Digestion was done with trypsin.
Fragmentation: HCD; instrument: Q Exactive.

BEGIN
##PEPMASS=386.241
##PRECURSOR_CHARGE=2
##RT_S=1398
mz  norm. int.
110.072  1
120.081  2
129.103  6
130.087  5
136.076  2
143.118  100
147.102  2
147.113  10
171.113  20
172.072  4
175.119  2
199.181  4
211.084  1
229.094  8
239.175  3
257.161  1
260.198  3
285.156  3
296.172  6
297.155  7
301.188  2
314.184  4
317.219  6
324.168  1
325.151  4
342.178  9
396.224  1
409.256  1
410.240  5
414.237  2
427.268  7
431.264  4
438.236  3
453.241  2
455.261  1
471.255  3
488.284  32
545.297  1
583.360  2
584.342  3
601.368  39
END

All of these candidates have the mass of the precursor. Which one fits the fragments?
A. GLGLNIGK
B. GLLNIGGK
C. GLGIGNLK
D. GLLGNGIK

Chosen: D (GLLGNGIK). Number of matched b and y ions: 7 for A, 5 for B, 6 for C and 9 for D.

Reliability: secure, 99%
Assigned peaks: 129.103 [y1-H2O] | 130.087 [y1-NH3] | 143.118 [a2] | 147.113 [y1] | 171.113 [b2] | 172.072 [int GN] | 229.094 [int GNG] | 260.198 [y2] | 285.156 [int LGN] | 301.188 [y6++] | 317.219 [y3] | 342.178 [int LGNG] | 414.237 [y4-NH3] | 427.268 [a5] | 431.264 [y4] | 438.236 [b5-NH3] | 455.261 [b5] | 471.255 [y5-NH3] | 488.284 [y5] | 584.342 [y6-NH3] | 601.368 [y6]